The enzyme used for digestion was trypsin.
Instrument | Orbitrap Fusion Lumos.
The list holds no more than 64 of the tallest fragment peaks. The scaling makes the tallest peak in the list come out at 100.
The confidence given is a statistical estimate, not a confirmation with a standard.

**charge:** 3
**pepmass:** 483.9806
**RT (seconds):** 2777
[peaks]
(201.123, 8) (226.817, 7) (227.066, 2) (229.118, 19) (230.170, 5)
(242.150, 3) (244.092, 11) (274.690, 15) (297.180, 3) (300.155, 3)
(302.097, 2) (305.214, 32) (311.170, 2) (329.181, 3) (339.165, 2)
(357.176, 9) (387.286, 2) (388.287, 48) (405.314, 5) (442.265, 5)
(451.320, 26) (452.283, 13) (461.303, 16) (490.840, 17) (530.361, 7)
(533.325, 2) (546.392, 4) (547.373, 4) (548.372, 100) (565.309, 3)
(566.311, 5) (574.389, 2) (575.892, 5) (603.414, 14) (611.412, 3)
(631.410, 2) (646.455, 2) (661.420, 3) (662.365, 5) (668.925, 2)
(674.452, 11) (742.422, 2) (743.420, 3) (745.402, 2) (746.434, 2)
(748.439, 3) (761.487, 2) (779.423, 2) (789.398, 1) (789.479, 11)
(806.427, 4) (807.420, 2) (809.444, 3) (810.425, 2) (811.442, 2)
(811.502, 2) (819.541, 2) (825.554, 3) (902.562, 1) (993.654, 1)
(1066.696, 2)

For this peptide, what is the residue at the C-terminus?
Lysine, symbol K.

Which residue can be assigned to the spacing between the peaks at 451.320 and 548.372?
The observed gap, 97.052, agrees with the residue mass of proline (P), 97.053.

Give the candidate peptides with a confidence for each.
LDAGLK[TMTpro]PK[TMTpro], probability 99%

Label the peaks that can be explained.
201.123 a2, 229.118 b2, 242.150 internal-AGL, 244.092 internal-DAG, 274.690 y2^2+, 300.155 b3, 305.214 cleaved tag, 329.181 a4, 339.165 b4-H2O, 357.176 b4, 451.320 y1, 490.840 y3^2+, 530.361 y2-H2O, 546.392 internal-LK[TMTpro], 548.372 y2, 575.892 y5^2+, 603.414 internal-GLK[TMTpro], 611.412 y6^2+, 668.925 y7^2+, 674.452 internal-AGLK[TMTpro], 902.562 b6

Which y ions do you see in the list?
y1, y2, y3, y5, y6 and y7.